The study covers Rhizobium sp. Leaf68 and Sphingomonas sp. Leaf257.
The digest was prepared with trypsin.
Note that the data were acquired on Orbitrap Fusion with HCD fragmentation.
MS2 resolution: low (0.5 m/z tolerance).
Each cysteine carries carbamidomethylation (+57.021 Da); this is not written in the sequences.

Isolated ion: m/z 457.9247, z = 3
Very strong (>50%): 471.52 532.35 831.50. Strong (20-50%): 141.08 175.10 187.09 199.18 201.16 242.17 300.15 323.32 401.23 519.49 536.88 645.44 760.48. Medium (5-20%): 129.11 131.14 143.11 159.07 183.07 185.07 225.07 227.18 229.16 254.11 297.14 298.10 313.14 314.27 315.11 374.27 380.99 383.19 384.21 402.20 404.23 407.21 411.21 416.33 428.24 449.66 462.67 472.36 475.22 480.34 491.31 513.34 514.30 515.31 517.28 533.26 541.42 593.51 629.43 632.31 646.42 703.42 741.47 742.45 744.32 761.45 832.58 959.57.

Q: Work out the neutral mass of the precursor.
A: Neutral mass: 1370.752 Da; formula: (m/z − 1.00728) × 3.

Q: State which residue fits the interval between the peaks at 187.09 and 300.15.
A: Gap: 113.06 | Match: leucine or isoleucine (L/I) | Residue mass: 113.08

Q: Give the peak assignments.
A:
- 374.27: y3 +ARK
- 475.22: y4 +T
- 532.35: y5 +G
- 645.44: y6 +I
- 323.32: y6(2+)
- 760.48: y7 +D
- 380.99: y7(2+)
- 831.50: y8 +A
- 416.33: y8(2+)
- 959.57: y9 +Q
- 480.34: y9(2+)
- 536.88: y10(2+) +L
- 593.51: y11(2+) +I
- 187.09: b2 +AD
- 300.15: b3 +I
- 541.42: b5 +LQ
- 129.11: y1-H2O
- 514.30: y5-H2O
- 159.07: a2
- 513.34: a5
- 533.26: y5 M+1
- 646.42: y6 M+1
- 761.45: y7 M+1
- 832.58: y8 M+1

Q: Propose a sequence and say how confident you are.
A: ADILQADIGTARK (high)

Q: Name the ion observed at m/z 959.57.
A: The signal at m/z 959.57 is annotated y9: the last 9 residues (QADIGTARK), charge 1+.

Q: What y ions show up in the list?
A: y3, y4, y5, y6, y7, y8, y9, y10 and y11.